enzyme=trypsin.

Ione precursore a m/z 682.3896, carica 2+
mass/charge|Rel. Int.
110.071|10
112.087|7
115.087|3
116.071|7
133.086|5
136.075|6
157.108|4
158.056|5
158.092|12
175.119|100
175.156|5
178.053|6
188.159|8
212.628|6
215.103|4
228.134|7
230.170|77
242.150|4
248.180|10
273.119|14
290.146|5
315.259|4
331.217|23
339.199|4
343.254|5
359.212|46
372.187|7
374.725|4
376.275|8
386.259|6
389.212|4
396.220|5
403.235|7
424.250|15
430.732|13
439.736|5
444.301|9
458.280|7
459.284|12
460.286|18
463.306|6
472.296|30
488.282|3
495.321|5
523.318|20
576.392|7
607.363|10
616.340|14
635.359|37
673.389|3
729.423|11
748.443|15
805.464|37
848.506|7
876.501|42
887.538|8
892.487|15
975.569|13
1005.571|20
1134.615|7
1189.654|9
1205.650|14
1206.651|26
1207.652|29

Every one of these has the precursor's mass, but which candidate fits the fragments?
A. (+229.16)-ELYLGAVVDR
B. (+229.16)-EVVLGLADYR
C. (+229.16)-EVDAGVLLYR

(+229.16)-ELYLGAVVDR, listed as A.

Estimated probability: 99%
Annotated peaks:
112.087  imm(R-NH3)
136.075  imm(Y)
157.108  y1-H2O
158.092  y1-NH3
175.119  y1
215.103  int(VD)
228.134  int(GAV)
230.170  cleaved tag
242.150  int(LGA)
273.119  y2-NH3
290.146  y2
331.217  a1
359.212  b1
372.187  y3-NH3
389.212  y3
444.301  a2
472.296  b2
488.282  y4
607.363  a3
616.340  y6
635.359  b3
673.389  p-H2O^2
729.423  y7
748.443  b4
805.464  b5
848.506  a6
876.501  b6
892.487  y8
975.569  b7
1005.571  y9
1189.654  b9